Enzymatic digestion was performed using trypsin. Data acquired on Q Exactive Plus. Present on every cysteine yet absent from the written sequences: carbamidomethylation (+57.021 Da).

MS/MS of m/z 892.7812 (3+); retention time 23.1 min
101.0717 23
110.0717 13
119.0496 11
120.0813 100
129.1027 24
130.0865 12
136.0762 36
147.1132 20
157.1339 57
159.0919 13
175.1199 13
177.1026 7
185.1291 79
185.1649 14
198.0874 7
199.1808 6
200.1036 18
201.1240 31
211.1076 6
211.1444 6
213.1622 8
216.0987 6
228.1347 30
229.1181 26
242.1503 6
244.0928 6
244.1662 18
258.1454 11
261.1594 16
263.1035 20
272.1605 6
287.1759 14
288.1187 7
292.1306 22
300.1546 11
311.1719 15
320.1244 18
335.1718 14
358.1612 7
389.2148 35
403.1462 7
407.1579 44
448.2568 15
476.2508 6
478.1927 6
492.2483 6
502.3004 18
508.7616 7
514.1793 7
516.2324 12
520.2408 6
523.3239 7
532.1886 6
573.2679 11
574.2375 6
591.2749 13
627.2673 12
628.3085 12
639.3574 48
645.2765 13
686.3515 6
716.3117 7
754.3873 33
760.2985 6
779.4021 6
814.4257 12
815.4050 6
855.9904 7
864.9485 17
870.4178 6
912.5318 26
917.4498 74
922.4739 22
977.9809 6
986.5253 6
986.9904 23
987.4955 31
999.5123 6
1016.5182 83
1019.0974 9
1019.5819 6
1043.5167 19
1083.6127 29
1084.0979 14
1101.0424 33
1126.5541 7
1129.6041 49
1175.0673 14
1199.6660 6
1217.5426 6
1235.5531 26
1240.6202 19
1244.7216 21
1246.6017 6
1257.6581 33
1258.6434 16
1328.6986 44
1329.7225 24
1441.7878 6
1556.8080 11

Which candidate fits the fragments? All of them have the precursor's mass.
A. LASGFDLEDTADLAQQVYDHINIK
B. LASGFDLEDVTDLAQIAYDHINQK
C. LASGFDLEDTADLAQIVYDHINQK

C: LASGFDLEDTADLAQIVYDHINQK. Matched b and y fragment ions: 19 for A, 17 for B and 25 for C.

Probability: 99%
Peak identities: imm. Q = 101.07 | imm. H = 110.07 | imm. F = 120.08 | y1-H2O = 129.10 | y1-NH3 = 130.09 | imm. Y = 136.08 | y1 = 147.11 | a2 = 157.13 | b2 = 185.13 | IV-CO internal = 185.16 | ASG-H2O internal = 198.09 | AQ internal = 200.10 | DL-CO internal = 201.12 | IV internal = 213.16 | ASG internal = 216.10 | IN internal = 228.13 | DL internal = 229.12 | QI internal = 242.15 | a3 = 244.17 | y2-NH3 = 258.15 | FD internal = 263.10 | b3 = 272.16 | DTA internal = 288.12 | SGF internal = 292.13 | ADL internal = 300.15 | b4-H2O = 311.17 | GFD internal = 320.12 | DLE internal = 358.16 | y3 = 389.21 | DTAD internal = 403.15 | SGFD internal = 407.16 | a5 = 448.26 | b5 = 476.25 | y4 = 502.30 | y8^2 = 508.76 | b6-H2O = 573.27 | b6 = 591.27 | y5 = 639.36 | b7-H2O = 686.35 | y6 = 754.39 | y14^2 = 814.43 | b8-H2O = 815.41 | y15^2 = 864.95 | y7 = 917.45 | y16^2 = 922.47 | y17-H2O^2 = 977.98 | y17^2 = 986.99 | y17^2 iso1 = 987.50 | y8 = 1016.52 | y18^2 = 1043.52 | y19^2 = 1101.04 | y9 = 1129.60 | b12-H2O = 1217.54 | b12 = 1235.55 | y10-NH3 = 1240.62 | y22^2 = 1246.60 | y10 = 1257.66 | y11 = 1328.70 | y12 = 1441.79 | y13 = 1556.81